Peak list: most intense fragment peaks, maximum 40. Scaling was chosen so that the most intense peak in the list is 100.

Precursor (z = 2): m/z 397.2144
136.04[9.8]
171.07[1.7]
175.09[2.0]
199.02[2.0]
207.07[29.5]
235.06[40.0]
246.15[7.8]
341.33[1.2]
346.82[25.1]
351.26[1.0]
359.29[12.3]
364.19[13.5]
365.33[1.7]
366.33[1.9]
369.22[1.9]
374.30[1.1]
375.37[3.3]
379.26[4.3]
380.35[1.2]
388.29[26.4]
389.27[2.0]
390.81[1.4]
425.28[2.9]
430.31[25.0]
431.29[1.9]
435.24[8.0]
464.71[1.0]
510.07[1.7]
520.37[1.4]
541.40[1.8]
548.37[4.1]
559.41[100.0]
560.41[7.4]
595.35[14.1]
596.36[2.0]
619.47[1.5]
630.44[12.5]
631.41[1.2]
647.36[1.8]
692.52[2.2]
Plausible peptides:
1. YAEAIAR, 0.99
Calculated monoisotopic mass: 792.4130 Da
Explained intensity: 76%
Cleavages seen: 5 of 6
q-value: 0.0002
Order not fixed by the main ion series: A6-R7
Peak annotations: 246.15 (y2) | 359.29 (y3) | 430.31 (y4) | 559.41 (y5) | 630.44 (y6) | 235.06 (b2) | 364.19 (b3) | 435.24 (b4) | 548.37 (b5) | 207.07 (a2) | 388.29 (p-H2O++) | 365.33 (b3 isotope) | 431.29 (y4 isotope) | 560.41 (y5 isotope) | 631.41 (y6 isotope)

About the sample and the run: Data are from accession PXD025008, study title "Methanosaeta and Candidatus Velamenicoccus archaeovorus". Experimental condition: run type: fraction series; organism: Methanosaeta and Candidatus Velamenicoccus archaeovorus (enrichment culture); material: cells; medium: methanogenic medium with limonene as carbon source; extract: 10 000 S pellet (10kS cells); fraction: gel slice 02. The digest was prepared with trypsin. Instrument = LTQ Orbitrap Velos; fragmentation = CID. Low-resolution MS/MS; allow 0.5 m/z on fragment masses.